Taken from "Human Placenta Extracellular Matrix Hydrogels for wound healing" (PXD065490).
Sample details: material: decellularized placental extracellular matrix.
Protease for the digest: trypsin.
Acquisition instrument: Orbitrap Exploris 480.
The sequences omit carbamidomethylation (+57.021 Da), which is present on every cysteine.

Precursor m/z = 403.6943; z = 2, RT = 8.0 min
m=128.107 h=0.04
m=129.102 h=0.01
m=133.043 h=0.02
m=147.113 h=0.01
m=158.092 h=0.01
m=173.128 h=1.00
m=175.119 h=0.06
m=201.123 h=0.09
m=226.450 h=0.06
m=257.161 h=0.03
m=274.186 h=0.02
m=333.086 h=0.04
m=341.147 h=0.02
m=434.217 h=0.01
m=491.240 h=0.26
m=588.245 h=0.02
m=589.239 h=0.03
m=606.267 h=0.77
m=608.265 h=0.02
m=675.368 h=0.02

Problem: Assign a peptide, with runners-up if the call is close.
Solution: SIDGCVR
Conf.: 99%

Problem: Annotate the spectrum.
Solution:
y1	175.12
y2	274.19
y3	434.22
y4	491.24
y5	606.27
b2	201.12
y1-NH3	158.09
y2-NH3	257.16
y5-NH3	589.24
a2	173.13
internal DGC	333.09
C(cam) immonium	133.04